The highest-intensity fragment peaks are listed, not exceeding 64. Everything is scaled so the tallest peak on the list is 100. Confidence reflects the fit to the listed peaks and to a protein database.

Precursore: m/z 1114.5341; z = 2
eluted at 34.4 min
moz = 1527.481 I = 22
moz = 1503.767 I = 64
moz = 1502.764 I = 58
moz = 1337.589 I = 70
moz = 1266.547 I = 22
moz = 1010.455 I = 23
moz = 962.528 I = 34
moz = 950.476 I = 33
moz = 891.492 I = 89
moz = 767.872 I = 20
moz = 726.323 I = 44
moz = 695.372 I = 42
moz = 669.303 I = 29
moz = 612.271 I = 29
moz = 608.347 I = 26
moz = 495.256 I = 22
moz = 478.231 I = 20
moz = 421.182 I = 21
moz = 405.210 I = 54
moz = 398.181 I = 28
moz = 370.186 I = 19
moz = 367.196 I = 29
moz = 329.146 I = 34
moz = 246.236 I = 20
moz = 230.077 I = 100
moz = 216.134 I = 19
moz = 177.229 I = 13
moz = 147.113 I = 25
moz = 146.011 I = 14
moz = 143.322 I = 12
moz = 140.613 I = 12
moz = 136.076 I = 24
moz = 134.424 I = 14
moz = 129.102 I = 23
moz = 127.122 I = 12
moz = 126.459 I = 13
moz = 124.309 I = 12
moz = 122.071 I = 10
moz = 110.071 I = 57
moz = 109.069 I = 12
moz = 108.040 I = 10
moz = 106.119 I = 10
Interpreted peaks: y1 +K 147.11 | y3 +GY 367.20 | y4 +Q 495.26 | y6 +SL 695.37 | y8 +PV 891.49 | y9 +A 962.53 | y13 1502.76 | y16^2 +PYH 950.48 | b2 +DN 230.08 | b3 +V 329.15 | b6 +PYH 726.32 | b10 1266.55 | b11 +A 1337.59 | b11^2 669.30 | y1-H2O 129.10 | y4-NH3 478.23 | internal PYH 398.18 | immonium H 110.07 | immonium Y 136.08 | y13 M+1 1503.77
Plausible peptides:
1. DNVPYHPE[Methyl]HYAPVSLQGYK (prob. 85%)
Elemental formula: C103H146N26O30; Calculated monoisotopic mass: 2227.0698 Da; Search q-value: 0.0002; Observed mass: 2227.054 Da; Order not fixed by the main ion series: D1-N2, P4-H6, P7-Y10, P12-V13, S14-L15, G17-Y18

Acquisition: Taxon: Prevotella intermedia ATCC 25611 = DSM 20706. Anaerobic culture 24 h; membrane, vesicle and culture fluid fractions; partial TFMS deglycosylation; SDS-PAGE into 12 gel segments, in-gel trypsin digestion; nanoLC-MS/MS on Orbitrap Fusion Lumos with FAIMS (-25/-45 V), HCD and targeted CID. Sample details: strain: ATCC 25611; medium: brain-heart infusion and tryptic soy broth with hemin, vitamin K and cysteine; time: 24 h growth. The digesting enzyme was trypsin. Which instrument? Orbitrap Fusion Lumos.